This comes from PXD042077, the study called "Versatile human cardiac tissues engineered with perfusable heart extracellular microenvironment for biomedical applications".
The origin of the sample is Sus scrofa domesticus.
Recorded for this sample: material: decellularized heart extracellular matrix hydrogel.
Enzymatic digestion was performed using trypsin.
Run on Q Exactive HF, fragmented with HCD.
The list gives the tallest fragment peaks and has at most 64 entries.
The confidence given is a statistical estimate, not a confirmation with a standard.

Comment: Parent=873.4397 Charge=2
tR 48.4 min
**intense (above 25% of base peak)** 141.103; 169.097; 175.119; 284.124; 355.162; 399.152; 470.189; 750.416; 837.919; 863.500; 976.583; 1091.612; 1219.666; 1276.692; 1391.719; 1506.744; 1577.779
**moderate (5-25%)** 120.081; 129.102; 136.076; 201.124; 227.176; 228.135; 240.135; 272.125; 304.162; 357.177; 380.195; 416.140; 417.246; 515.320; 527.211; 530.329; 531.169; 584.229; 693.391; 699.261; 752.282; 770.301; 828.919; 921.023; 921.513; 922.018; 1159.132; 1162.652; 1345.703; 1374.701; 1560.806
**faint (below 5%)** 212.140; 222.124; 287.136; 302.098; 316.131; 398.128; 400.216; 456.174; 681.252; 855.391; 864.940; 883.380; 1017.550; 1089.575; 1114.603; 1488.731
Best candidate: APADDGGADILGYILER
How sure: 0.99
Elemental formula: C76H120N20O27; Monoisotopic mass: 1744.8632 Da; Mass error: +1.0 ppm; Explained intensity: 87%; Bond coverage: 16 of 16; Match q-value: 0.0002
Peak assignments: 175.119: y1, 304.162: y2, 417.246: y3, 530.329: y4, 693.391: y5, 750.416: y6, 863.500: y7, 976.583: y8, 1091.612: y9, 1162.652: y10, 1219.666: y11, 1276.692: y12, 1391.719: y13, 1506.744: y14, 1577.779: y15, 837.919: y16++, 169.097: b2, 240.135: b3, 355.162: b4, 470.189: b5, 527.211: b6, 584.229: b7, 770.301: b9, 883.380: b10, 287.136: y2-NH3, 400.216: y3-NH3, 1374.701: y13-NH3, 1488.731: y14-H2O, 828.919: y16-H2O++, 222.124: b3-H2O, 752.282: b9-H2O, 141.103: a2, 212.140: a3, 855.391: a10, 227.176: internal IL, 284.124: internal PAD, 302.098: internal ADD, 357.177: internal GADI, 399.152: internal PADD, 456.174: internal PADDG, 136.076: immonium Y